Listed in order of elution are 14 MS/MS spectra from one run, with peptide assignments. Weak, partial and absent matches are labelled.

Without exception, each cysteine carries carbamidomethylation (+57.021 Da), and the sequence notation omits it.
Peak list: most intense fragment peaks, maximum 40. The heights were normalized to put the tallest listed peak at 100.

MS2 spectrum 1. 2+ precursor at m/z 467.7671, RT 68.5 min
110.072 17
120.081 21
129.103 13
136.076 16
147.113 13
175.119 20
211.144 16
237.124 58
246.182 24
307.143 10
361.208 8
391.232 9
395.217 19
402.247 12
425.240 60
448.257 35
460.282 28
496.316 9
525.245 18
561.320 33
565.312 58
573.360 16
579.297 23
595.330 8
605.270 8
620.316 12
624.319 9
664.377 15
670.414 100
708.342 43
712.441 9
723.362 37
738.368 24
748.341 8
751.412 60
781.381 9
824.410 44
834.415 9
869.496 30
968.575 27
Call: TYPLVDVK (0.99)
Annotation:
| m/z | ion |
|---|---|
| 147.113 | y1 |
| 246.182 | y2 |
| 361.208 | y3 |
| 460.282 | y4 |
| 573.360 | y5 |
| 670.414 | y6 |
| 129.103 | y1-H2O |
| 237.124 | a2 |
| 425.240 | internal PLVD |
| 136.076 | Imm-Y |

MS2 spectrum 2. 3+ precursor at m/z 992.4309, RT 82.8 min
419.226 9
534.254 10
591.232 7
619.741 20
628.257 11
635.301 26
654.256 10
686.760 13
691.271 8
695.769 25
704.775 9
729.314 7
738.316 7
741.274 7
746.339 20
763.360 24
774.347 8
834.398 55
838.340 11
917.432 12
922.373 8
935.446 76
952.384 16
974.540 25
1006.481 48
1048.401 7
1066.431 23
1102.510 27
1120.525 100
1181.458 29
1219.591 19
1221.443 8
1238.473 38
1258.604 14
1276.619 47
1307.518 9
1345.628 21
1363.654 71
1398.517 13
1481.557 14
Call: CVFM[Oxidation]HFNNDGCTLSGVNATAQTDANSK (0.99)
Annotation:
| m/z | ion |
|---|---|
| 419.226 | y4 |
| 534.254 | y5 |
| 635.301 | y6 |
| 763.360 | y7 |
| 834.398 | y8 |
| 935.446 | y9 |
| 1006.481 | y10 |
| 1120.525 | y11 |
| 1219.591 | y12 |
| 1276.619 | y13 |
| 1363.654 | y14 |
| 691.271 | b5 |
| 838.340 | b6 |
| 952.384 | b7 |
| 1066.431 | b8 |
| 1181.458 | b9 |
| 591.232 | b9++ |
| 1238.473 | b10 |
| 619.741 | b10++ |
| 1398.517 | b11 |
| 746.339 | y7-NH3 |
| 917.432 | y9-H2O |
| 1102.510 | y11-H2O |
| 1258.604 | y13-H2O |
| 1345.628 | y14-H2O |
| 774.347 | b6-CH4SO |
| 1221.443 | b10-NH3 |
| 1481.557 | b12-H2O |
| 741.274 | b12-H2O++ |

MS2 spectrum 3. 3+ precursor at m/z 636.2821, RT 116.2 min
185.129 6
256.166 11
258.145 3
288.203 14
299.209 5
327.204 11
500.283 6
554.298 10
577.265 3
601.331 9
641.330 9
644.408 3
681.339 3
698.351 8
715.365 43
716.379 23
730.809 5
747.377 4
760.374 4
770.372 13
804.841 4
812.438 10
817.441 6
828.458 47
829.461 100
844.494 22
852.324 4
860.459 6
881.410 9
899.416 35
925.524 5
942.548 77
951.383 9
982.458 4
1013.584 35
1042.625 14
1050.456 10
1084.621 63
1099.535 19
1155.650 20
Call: GEIFADSHVVCDWDEK (0.90)
Annotation:
| m/z | ion |
|---|---|
| 577.265 | y4 |
| 852.324 | y6 |
| 951.383 | y7 |
| 1050.456 | y8 |
| 730.809 | y12++ |
| 258.145 | y2-H2O |
Likely also present: GLSIEESPYFK, charge 2, m/z 635.32; its peaks: y4 554.298, y5 641.330, y6 770.372, y7 899.416, y9 1099.535

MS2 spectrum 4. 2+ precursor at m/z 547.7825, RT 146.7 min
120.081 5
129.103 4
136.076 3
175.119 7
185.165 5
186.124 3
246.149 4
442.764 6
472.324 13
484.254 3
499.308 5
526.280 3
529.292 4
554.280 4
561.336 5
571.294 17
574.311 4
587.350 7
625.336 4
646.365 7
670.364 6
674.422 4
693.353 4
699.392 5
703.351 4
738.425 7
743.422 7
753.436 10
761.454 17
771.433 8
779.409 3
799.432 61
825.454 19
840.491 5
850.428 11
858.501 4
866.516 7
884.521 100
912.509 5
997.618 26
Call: GDPSLAM[Oxidation]FLK (0.90)
Annotation:
| m/z | ion |
|---|---|
| 625.336 | y5 |
| 738.425 | y6 |
| 825.454 | y7 |
| 129.103 | y1-H2O |
| 561.336 | y5-CH4SO |
| 674.422 | y6-CH4SO |
| 761.454 | y7-CH4SO |
| 120.081 | Imm-F |

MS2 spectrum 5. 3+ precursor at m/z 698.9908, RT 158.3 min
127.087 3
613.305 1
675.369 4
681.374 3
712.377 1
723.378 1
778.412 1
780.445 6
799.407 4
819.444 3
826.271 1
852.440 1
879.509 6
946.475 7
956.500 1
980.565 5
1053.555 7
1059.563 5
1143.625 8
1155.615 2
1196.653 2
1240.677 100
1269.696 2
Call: ESCGDYNPLLFSVSDVHR (0.90)
Annotation:
| m/z | ion |
|---|---|
| 613.305 | y5 |
| 712.377 | y6 |
| 799.407 | y7 |
| 946.475 | y8 |
| 1059.563 | y9 |
| 1269.696 | y11 |
| 826.271 | b7 |
| 1155.615 | y10-NH3 |

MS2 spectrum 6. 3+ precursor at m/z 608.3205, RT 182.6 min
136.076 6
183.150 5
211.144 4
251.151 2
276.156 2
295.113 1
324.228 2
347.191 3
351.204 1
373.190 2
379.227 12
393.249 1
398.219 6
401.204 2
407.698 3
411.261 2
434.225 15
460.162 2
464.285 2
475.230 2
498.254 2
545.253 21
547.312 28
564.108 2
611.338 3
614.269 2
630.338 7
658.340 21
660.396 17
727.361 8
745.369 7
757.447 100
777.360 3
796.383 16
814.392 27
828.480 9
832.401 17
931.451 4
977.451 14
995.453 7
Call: IHFM[Oxidation]LSSYAPIISAEK (0.99)
Annotation:
| m/z | ion |
|---|---|
| 276.156 | y2 |
| 347.191 | y3 |
| 434.225 | y4 |
| 547.312 | y5 |
| 660.396 | y6 |
| 757.447 | y7 |
| 379.227 | y7++ |
| 828.480 | y8 |
| 251.151 | b2 |
| 398.219 | b3 |
| 545.253 | b4 |
| 658.340 | b5 |
| 745.369 | b6 |
| 373.190 | b6++ |
| 832.401 | b7 |
| 727.361 | b6-H2O |
| 814.392 | b7-H2O |
| 407.698 | b7-H2O++ |
| 977.451 | b8-H2O |
| 183.150 | internal PI-CO |
| 211.144 | internal PI |
| 295.113 | internal FM[Oxidation] |
| 324.228 | internal PII |
| 401.204 | internal ISAE |
| 411.261 | internal PIIS |
| 611.338 | internal PIISAE |
| 136.076 | Imm-Y |

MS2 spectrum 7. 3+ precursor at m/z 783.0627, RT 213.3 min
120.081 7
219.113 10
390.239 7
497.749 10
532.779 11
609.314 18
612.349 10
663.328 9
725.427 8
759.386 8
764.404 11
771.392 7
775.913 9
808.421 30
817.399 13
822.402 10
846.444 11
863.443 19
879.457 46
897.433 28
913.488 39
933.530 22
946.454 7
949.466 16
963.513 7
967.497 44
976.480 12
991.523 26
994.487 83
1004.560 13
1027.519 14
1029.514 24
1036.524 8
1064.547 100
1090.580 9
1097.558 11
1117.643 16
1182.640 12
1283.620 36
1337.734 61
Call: FAAPPKLEQDADPSASIMSLMK (0.90)
Annotation:
| m/z | ion |
|---|---|
| 609.314 | y5 |
| 967.497 | y9 |
| 1064.547 | y10 |
| 532.779 | y10++ |
| 1029.514 | y19++ |
| 219.113 | b2 |
| 612.349 | b6 |
| 725.427 | b7 |
| 1097.558 | b10 |
| 1283.620 | b12 |
| 863.443 | y8-NH3 |
| 949.466 | y9-H2O |
| 120.081 | Imm-F |

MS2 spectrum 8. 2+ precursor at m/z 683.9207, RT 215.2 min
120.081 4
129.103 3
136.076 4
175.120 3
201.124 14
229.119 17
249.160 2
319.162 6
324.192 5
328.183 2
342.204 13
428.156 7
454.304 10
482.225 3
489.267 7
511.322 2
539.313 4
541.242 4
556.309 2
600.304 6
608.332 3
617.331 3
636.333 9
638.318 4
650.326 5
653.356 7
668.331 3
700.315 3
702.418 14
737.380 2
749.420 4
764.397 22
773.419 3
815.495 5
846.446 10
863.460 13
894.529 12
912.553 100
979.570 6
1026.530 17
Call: EVLLPITNLNLK (0.90)
Annotation:
| m/z | ion |
|---|---|
| 702.418 | y6 |
| 815.495 | y7 |
| 912.553 | y8 |
| 229.119 | b2 |
| 342.204 | b3 |
| 129.103 | y1-H2O |
| 324.192 | b3-H2O |
| 201.124 | a2 |
Likely also present: DILYVFQGIDGK, charge 2, m/z 684.37; its peaks: y3 319.162, y5 489.267, y6 617.331, y7 764.397, y8 863.460, y9 1026.530

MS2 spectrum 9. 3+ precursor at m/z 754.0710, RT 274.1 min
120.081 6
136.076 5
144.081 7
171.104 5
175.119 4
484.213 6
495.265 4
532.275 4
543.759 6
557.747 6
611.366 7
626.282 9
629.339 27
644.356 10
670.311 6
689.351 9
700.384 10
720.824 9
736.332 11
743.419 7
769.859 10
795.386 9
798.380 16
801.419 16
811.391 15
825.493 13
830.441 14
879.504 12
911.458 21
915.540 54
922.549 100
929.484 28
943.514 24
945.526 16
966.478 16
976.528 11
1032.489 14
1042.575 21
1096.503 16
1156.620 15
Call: QAYLPYLQQLLQTAPSQAAR (0.90)
Annotation:
| m/z | ion |
|---|---|
| 175.119 | y1 |
| 532.275 | y5 |
| 629.339 | y6 |
| 700.384 | y7 |
| 801.419 | y8 |
| 929.484 | y9 |
| 1042.575 | y10 |
| 911.458 | y9-H2O |
| 136.076 | Imm-Y |

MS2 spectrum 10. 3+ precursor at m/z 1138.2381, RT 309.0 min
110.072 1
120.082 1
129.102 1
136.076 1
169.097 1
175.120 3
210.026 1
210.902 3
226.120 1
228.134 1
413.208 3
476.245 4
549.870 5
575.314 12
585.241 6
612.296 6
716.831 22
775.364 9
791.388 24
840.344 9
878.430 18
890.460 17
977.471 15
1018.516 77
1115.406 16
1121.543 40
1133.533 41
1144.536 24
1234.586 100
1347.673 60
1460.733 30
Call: FAAQAAHQGTASQYFM[Oxidation]LLLLTDGAVTDVEATR (0.90)
Annotation:
| m/z | ion |
|---|---|
| 175.120 | y1 |
| 476.245 | y4 |
| 575.314 | y5 |
| 791.388 | y7 |
| 890.460 | y8 |
| 1018.516 | y10 |
| 1133.533 | y11 |
| 1234.586 | y12 |
| 1347.673 | y13 |
| 413.208 | b8++ |
| 716.831 | b14++ |
| 228.134 | internal GAV |
| 110.072 | Imm-H |
| 120.082 | Imm-F |
| 136.076 | Imm-Y |

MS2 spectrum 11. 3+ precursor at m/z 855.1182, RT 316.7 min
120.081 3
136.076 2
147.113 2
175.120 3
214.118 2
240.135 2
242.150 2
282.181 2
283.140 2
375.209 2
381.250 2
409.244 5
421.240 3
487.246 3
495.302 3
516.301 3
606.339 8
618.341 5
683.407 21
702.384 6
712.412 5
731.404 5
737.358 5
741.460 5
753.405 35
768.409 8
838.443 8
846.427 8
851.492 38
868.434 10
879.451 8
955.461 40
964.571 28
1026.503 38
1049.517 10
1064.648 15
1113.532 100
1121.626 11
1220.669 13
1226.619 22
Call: KEALGALPAIVNCLSASDFGQFVR (0.90)
Annotation:
| m/z | ion |
|---|---|
| 175.120 | y1 |
| 606.339 | y5 |
| 753.405 | y6 |
| 868.434 | y7 |
| 955.461 | y8 |
| 1026.503 | y9 |
| 1113.532 | y10 |
| 1226.619 | y11 |
| 683.407 | b7 |
| 851.492 | b9 |
| 964.571 | b10 |
| 240.135 | b2-H2O |
| 214.118 | internal VN |
| 242.150 | internal ALG |
| 282.181 | internal ALP |
| 381.250 | internal PAIV |
| 120.081 | Imm-F |

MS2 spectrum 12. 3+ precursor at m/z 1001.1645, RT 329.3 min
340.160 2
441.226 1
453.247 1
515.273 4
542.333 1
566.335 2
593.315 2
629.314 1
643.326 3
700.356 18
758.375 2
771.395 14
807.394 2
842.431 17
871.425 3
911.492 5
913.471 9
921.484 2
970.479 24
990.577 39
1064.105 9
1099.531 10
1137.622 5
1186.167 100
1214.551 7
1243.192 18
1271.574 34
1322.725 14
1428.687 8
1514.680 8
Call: GEYPNQLLSALTSLSGVGDEGAAAGGAGPWR (0.90)
Annotation:
| m/z | ion |
|---|---|
| 515.273 | y4 |
| 643.326 | y6 |
| 700.356 | y7 |
| 771.395 | y8 |
| 842.431 | y9 |
| 913.471 | y10 |
| 970.479 | y11 |
| 1099.531 | y12 |
| 1214.551 | y13 |
| 1271.574 | y14 |
| 1514.680 | y17 |
| 441.226 | y3-NH3 |
| 340.160 | internal PNQ |
| 453.247 | internal PNQL |

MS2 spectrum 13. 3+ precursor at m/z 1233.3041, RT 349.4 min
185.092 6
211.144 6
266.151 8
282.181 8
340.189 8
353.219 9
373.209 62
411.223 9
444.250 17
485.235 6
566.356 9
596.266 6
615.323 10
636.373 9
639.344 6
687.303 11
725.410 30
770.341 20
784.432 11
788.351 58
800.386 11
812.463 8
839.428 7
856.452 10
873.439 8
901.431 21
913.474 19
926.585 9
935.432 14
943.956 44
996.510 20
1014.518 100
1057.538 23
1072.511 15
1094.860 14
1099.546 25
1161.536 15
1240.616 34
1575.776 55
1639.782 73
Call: LLPLEAM[Oxidation]ETPEFLQLQNEISSSLSTGQPIAAPSVA (0.60)
Annotation:
| m/z | ion |
|---|---|
| 373.209 | y4 |
| 444.250 | y5 |
| 566.356 | b5 |
| 784.432 | b7 |
| 913.474 | b8 |
| 1014.518 | b9 |
| 1240.616 | b11 |
| 996.510 | b9-H2O |
| 282.181 | internal PIA |
| 340.189 | internal PLE |
| 353.219 | internal PIAA |
| 411.223 | internal PLEA |
| 485.235 | internal LQNE |
| 687.303 | internal PLEAM[Oxidation]E |

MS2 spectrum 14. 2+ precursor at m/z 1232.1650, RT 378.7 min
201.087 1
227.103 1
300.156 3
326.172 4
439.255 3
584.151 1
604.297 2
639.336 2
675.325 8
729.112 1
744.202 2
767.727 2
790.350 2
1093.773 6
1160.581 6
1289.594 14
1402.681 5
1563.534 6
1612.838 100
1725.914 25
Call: EAVLPEVLPLIEASLVDANWER (0.90)
Annotation:
| m/z | ion |
|---|---|
| 675.325 | y5 |
| 790.350 | y6 |
| 1160.581 | y10 |
| 1289.594 | y11 |
| 1402.681 | y12 |
| 1612.838 | y14 |
| 1725.914 | y15 |
| 201.087 | b2 |
| 300.156 | b3 |
| 639.336 | b6 |
| 227.103 | internal PE |
| 326.172 | internal PEV |
| 439.255 | internal VLPE |

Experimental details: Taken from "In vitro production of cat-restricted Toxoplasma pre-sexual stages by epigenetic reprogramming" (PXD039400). Species in the dataset: Homo sapiens and Toxoplasma gondii RH. Sample conditions: strain: RH AP2XII-1 mAID / AP2XI-2 mAID; material: infected human foreskin fibroblast cells; genotype: AP2XII-1 and AP2XI-2 conditional double knockdown (auxin-inducible degron); treatment: indole-3-acetic acid (AP2 depletion); time: 48 h; medium: DMEM with 10% fetal bovine serum. Proteins were digested with trypsin. Spectrometer: Q Exactive HF.